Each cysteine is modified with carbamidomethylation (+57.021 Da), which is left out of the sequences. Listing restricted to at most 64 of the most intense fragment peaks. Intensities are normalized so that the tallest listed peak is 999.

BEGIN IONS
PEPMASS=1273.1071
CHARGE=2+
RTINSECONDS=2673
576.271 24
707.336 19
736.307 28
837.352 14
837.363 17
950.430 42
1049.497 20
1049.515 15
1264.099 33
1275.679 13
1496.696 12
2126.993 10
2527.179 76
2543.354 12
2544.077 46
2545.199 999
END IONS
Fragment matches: [(2545.199, "prec+"), (950.430, "y9+"), (1264.099, "prec-H2O++"), (736.307, "y7+"), (576.271, "y6+"), (1049.497, "y10+"), (707.336, "b7+"), (837.352, "y8+"), (1496.696, "b15+"), (2126.993, "y21+")]
Matches:
1. TGLFSNSPTNYGSAVVLTCGSNGNK (90%)
PTMs: only the fixed ones; Calculated mass: 2544.1915 Da; Precursor error: +3.2 ppm; Bond coverage: 7 of 24; Protein match: Uncharacterized protein (D1632_15980, A0A3M7L8X8); Neutral mass: 2544.200 Da

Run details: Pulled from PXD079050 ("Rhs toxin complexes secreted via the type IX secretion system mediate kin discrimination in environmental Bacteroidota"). Sample origin: Chryseobacterium nematophagum. Conditions of this sample: material: culture supernatant (secreted proteins); time: overnight culture; extract: TCA precipitation. Proteins were proteolysed with trypsin. The instrument used was timsTOF HT.